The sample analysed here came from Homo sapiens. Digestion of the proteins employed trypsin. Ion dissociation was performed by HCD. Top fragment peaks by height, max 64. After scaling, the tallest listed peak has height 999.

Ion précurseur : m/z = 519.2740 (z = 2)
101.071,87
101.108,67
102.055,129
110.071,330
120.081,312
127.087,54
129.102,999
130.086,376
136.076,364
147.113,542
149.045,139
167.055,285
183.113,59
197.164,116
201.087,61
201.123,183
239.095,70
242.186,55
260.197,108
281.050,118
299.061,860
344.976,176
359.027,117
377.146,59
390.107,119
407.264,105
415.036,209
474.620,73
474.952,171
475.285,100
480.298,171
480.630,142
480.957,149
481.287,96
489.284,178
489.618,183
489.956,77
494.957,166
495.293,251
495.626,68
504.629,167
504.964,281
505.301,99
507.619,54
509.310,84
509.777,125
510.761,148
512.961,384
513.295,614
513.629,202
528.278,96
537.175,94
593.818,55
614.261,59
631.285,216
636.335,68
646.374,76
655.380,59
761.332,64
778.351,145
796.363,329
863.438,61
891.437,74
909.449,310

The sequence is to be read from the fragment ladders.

Precursor m/z 519.2740, charge 2+, neutral mass 1036.533 Da.

y fragments, read from the C-terminus, starting with one water and one proton (19.018):
y1 147.113: +128.095 = K
y2 260.197: +113.084 = L/I
y3 407.264: +147.067 = F
y5 636.335: +229.071 = a gap that may be D + N (this step gives no order)
y6 796.363: +160.028 = C(+57.02)
y7 909.449: +113.086 = L/I
Taking the last y ion from MH+ leaves 128.09 = K

b ladder from the N-terminus, baseline proton = 1.007:
b2 242.186: +241.179 = a gap that may be K + L/I (this step gives no order)
b 631.285: +389.099 = a gap (residues unknown)
b 778.351: +147.066 = F
b 891.437: +113.086 = L/I
From the last b ion to the whole peptide (MH+, less water): 128.09 = K

Together the steps give KLC[Carbamidomethyl](229.071 Da)FLK, with each open stretch written as its mass. Any L could be I.

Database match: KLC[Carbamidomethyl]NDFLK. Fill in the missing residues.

The gap of 229.071 is ND, calculated 229.070.
Calculated mass 1036.538 Da; observed 1036.533 Da.

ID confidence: high
Explained peaks: [(101.108, "a1"), (120.081, "immonium F"), (129.102, "y1-H2O"), (130.086, "y1-NH3"), (147.113, "y1"), (242.186, "b2"), (260.197, "y2"), (377.146, "internal-NDF"), (390.107, "internal-C[Carbamidomethyl]ND"), (407.264, "y3"), (510.761, "prec-NH3(2+)"), (537.175, "internal-C[Carbamidomethyl]NDF"), (614.261, "b5-NH3"), (631.285, "b5"), (636.335, "y5"), (761.332, "b6-NH3"), (778.351, "b6"), (796.363, "y6"), (863.438, "a7"), (891.437, "b7"), (909.449, "y7")]